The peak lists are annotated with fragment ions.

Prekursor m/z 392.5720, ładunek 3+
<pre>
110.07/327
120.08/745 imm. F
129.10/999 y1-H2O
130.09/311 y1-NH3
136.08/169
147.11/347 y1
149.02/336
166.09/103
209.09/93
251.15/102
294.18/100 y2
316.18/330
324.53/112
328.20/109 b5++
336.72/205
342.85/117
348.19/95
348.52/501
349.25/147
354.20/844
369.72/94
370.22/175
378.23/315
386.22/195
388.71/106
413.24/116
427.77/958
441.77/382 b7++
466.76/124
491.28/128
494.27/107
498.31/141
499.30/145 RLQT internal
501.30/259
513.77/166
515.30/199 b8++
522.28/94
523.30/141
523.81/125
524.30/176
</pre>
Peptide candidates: {"RRLQTQVFK": "fairly confident, 90%"}
Bonds covered: 3 of 8; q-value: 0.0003; From protein: Small ribosomal subunit protein uS4 (RPS9, P46781); Position in protein: 108-116; Protein's organism: Homo sapiens; Observed mass: 1174.694 Da

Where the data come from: Organism(s): Homo sapiens. HLA-I immunoprecipitation from isolated hepatocytes; peptides eluted with 0.15% TFA, 10 kDa filtered, C18/HLB desalted; nanoLC (50 cm C18, 2 h gradient) on Orbitrap Fusion Lumos, positive mode, DDA with HCD fragmentation. Recorded for this sample: extract: HLA-I bound peptides (immunoprecipitation). No protease was used to prepare these peptides. Peptides were fragmented with HCD and the spectra were recorded on Orbitrap Fusion Lumos.